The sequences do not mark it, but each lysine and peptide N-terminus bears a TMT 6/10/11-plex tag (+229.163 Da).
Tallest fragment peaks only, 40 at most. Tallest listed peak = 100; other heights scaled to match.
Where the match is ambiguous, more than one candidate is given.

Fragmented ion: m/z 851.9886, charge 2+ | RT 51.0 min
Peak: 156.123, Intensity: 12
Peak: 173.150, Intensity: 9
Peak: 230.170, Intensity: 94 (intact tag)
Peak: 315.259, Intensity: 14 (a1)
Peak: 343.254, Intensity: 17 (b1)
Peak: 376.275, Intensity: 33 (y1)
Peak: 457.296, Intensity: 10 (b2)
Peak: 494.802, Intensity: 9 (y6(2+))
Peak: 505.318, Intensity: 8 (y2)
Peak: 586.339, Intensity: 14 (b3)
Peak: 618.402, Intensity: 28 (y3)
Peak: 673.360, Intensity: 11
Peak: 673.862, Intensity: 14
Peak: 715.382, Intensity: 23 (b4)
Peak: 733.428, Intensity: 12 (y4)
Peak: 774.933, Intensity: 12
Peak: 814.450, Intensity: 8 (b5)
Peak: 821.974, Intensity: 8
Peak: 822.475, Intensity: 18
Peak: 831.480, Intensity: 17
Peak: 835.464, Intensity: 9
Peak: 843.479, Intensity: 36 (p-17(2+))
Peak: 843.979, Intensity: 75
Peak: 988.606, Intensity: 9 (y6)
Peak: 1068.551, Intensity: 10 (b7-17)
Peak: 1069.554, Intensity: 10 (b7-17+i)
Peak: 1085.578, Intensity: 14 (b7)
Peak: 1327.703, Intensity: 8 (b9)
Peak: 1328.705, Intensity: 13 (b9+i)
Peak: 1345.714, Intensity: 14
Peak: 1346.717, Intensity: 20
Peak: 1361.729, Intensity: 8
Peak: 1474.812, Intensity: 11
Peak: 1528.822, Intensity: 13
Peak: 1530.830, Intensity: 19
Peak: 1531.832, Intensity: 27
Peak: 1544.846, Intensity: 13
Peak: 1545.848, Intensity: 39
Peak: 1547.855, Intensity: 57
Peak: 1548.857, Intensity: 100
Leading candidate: LNEEVRDLEK
P(correct): 0.99
Modified residues: only the fixed ones; Elemental formula: C68[13C]8H129N17[15N]2O24; Monoisotopic mass: 1701.9667 Da; Precursor mass error: -2.4 ppm; Intensity explained: 42%; Bond coverage: 9 of 9; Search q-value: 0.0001; Taxon: Drosophila melanogaster; Measured neutral mass: 1701.963 Da; Order not shown by the fragments: none

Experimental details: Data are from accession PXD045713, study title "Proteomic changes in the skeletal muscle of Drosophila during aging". The origin of the sample is Drosophila melanogaster. Conditions of this sample: run type: fraction series; strain: w1118; material: thorax (skeletal muscle), male; mixed conditions: age 1 week and 8 weeks; fraction: 6. Peptides were produced with trypsin as the protease. Instrument: Orbitrap Fusion; fragmentation: HCD.